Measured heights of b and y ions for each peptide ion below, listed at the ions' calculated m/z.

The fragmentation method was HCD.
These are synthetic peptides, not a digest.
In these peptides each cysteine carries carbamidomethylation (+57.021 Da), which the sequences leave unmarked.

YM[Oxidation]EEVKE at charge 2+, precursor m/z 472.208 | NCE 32
148.060   51 [y1]
276.155   100 [y2]
311.106   61 [b2]
375.224   43 [y3]
390.676   9 [y6++]
440.149   22 [b3]
504.266   19 [y4]
569.191   33 [b4]
633.309   71 [y5]
668.260   4 [b5]
780.344   59 [y6]

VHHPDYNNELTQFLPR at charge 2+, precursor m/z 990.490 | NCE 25
237.135   11 [b2]
374.194   67 [b3]
803.897   6 [y13++]
872.426   100 [y14++]
940.956   6 [y15++]
1394.706   6 [y11]
1606.786   67 [y13]

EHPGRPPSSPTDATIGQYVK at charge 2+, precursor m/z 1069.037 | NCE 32
147.113   15 [y1]
246.181   17 [y2]
267.109   62 [b2]
364.162   3 [b3]
409.245   32 [y3]
421.183   2 [b4]
537.303   7 [y4]
577.284   37 [b5]
594.325   48 [y5]
629.794   5 [b12++]
665.313   10 [b13++]
674.337   2 [b6]
707.409   6 [y6]
715.837   22 [b14++]
732.372   7 [y14++]
772.379   12 [b15++]
780.899   4 [y15++]
800.889   19 [b16++]
808.456   7 [y7]
858.422   2 [b8]
864.919   34 [b17++]
879.493   31 [y8]
887.460   3 [y17++]
935.987   100 [y18++]
945.454   7 [b9]
946.450   36 [b18++]
994.520   3 [y9]
995.984   31 [b19++]
1004.516   31 [y19++]
1143.554   2 [b11]
1192.621   6 [y11]
1258.581   43 [b12]
1279.653   3 [y12]
1329.618   6 [b13]
1366.685   2 [y13]
1430.666   6 [b14]
1463.738   7 [y14]
1543.750   14 [b15]
1560.790   22 [y15]
1600.771   11 [b16]
1728.830   10 [b17]
1773.913   2 [y17]
1870.966   8 [y18]
1891.893   3 [b18]

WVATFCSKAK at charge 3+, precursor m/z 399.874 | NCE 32
147.113   39 [y1]
218.150   26 [y2]
286.155   17 [b2]
297.157   14 [y5++]
346.245   14 [y3]
357.192   4 [b3]
370.692   34 [y6++]
421.215   14 [y7++]
433.277   56 [y4]
456.734   12 [y8++]
593.308   100 [y5]
740.376   68 [y6]
841.424   33 [y7]
912.461   13 [y8]

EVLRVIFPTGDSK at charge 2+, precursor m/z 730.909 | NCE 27
147.113   19 [y1]
229.118   3 [b2]
234.145   96 [y2]
349.172   3 [y3]
406.193   15 [y4]
498.303   5 [b4]
507.241   5 [y5]
597.372   4 [b5]
604.294   74 [y6]
616.854   4 [y11++]
666.388   18 [y12++]
710.456   44 [b6]
751.362   39 [y7]
857.524   87 [b7]
864.446   5 [y8]
963.515   3 [y9]
1055.625   11 [b9]
1112.646   4 [b10]
1227.673   100 [b11]
1314.705   17 [b12]

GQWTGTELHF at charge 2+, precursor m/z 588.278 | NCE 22
166.086   7 [y1]
186.087   65 [b2]
303.145   8 [y2]
372.167   20 [b3]
416.229   5 [y3]
473.214   16 [b4]
495.738   44 [y8++]
505.738   2 [b9++]
530.236   2 [b5]
545.272   6 [y4]
559.767   2 [y9++]
631.283   1 [b6]
646.320   8 [y5]
703.341   58 [y6]
804.389   70 [y7]
990.468   100 [y8]
1010.469   2 [b9]